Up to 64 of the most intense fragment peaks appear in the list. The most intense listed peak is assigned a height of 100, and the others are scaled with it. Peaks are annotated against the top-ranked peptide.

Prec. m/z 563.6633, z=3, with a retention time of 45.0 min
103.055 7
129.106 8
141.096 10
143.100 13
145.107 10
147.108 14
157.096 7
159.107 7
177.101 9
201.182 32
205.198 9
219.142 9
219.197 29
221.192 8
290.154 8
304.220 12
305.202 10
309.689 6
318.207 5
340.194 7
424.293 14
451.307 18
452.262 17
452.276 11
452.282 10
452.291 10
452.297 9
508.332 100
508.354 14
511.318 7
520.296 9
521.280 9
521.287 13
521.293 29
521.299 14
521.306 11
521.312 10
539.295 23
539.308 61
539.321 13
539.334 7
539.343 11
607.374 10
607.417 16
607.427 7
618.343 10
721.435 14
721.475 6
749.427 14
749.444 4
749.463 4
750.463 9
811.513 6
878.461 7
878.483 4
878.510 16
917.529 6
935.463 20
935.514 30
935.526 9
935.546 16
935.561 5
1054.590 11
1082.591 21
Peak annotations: 451.307 -> y1 +K[iTRAQ8plex]; 508.332 -> y2 +G; 607.417 -> y3 +V; 811.513 -> y5 +GF; 452.282 -> b1 +[iTRAQ8plex]-F; 539.308 -> b2 +S; 749.444 -> b4 +PL; 878.483 -> b5 +E; 935.514 -> b6 +G; 1082.591 -> b7 +F; 521.299 -> b2-18; 618.343 -> b3-18; 917.529 -> b6-18; 424.293 -> a1; 511.318 -> a2; 1054.590 -> a7
Leading candidate: [iTRAQ8plex]-FSPLEGFVGK[iTRAQ8plex] (near certain, 99%)
Precursor error: -4.6 ppm
Matched intensity: 38%
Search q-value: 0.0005
Measured neutral mass: 1687.968 Da
Order taken from the database: P3-L4

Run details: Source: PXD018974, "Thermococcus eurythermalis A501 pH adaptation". The sample originates from Thermococcus eurythermalis. Experimental condition: strain: A501; material: cells; medium: Thermococcales rich medium; time: mid-exponential phase; mixed conditions: pH 4, pH 7 (control), pH 9; genome: CP008887-CP008888. The digesting enzyme was trypsin. Instrument: TripleTOF 5600.